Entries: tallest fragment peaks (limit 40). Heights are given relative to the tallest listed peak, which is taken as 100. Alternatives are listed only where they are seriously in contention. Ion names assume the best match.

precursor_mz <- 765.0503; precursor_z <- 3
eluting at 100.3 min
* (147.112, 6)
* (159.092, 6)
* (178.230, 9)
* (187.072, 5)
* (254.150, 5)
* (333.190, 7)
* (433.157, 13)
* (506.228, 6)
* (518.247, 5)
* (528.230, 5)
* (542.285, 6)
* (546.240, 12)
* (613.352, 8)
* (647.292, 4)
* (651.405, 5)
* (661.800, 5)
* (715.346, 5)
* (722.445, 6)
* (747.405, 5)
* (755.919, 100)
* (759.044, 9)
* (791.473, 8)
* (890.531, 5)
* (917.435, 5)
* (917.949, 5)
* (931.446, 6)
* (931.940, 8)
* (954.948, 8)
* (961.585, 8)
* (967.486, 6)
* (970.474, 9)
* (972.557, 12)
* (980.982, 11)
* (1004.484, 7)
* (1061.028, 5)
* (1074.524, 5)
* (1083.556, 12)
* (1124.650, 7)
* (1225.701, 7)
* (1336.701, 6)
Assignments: 147.112 -> y1 +K; 333.190 -> y2 +W; 972.557 -> y9; 954.948 -> y16++; 1004.484 -> y17++ +V; 1061.028 -> y18++ +L; 759.044 -> p-H2O+++; 159.092 -> imm W
Sequence: ATLVC(+57.02)LISDFYPGSVTVVWK and a calcium ion in place of two protons (+37.947 Da), position not fixed by the fragments
Conf.: 40%

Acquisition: Peptides were produced with trypsin as the protease. Fragment spectra were generated by HCD and measured on Orbitrap Fusion Lumos.